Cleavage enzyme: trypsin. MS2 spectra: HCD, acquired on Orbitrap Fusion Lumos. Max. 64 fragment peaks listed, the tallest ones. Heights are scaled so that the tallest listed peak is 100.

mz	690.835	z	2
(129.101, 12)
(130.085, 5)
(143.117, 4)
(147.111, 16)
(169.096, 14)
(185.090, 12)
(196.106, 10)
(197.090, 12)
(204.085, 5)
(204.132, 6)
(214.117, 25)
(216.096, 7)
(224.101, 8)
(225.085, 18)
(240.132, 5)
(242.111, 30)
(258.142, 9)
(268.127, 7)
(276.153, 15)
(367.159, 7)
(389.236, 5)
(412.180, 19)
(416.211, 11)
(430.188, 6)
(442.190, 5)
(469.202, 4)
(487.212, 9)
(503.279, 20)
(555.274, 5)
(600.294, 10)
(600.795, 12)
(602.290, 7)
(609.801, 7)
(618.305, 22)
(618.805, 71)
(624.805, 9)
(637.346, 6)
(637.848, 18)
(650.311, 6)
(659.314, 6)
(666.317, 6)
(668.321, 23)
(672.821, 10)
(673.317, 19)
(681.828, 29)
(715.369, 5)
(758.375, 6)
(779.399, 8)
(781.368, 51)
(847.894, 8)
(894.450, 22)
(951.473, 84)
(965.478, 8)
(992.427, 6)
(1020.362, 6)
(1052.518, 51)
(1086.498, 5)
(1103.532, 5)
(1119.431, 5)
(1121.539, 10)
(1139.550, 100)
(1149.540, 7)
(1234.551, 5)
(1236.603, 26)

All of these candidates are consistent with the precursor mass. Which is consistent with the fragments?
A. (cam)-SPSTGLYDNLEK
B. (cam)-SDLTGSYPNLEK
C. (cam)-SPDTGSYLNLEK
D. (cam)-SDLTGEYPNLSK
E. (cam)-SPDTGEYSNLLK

Candidate A, (cam)-SPSTGLYDNLEK. Matched b and y ions: 18 for A, 8 for B, 10 for C, 4 for D and 6 for E.

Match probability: 0.85
Fragment assignments:
  129.101 y1-H2O
  130.085 y1-NH3
  147.111 y1
  185.090 int(PS)
  214.117 a2
  224.101 b2-H2O
  242.111 b2
  258.142 y2-H2O
  276.153 y2
  389.236 y3
  412.180 b4-H2O
  430.188 b4
  469.202 b5-H2O
  487.212 b5
  503.279 y4
  600.294 b6
  609.801 y11-H2O(2+)
  618.305 y5
  618.805 y11(2+)
  681.828 p-H2O(2+)
  781.368 y6
  894.450 y7
  951.473 y8
  992.427 b9
  1052.518 y9
  1121.539 y10-H2O
  1139.550 y10
  1234.551 b11
  1236.603 y11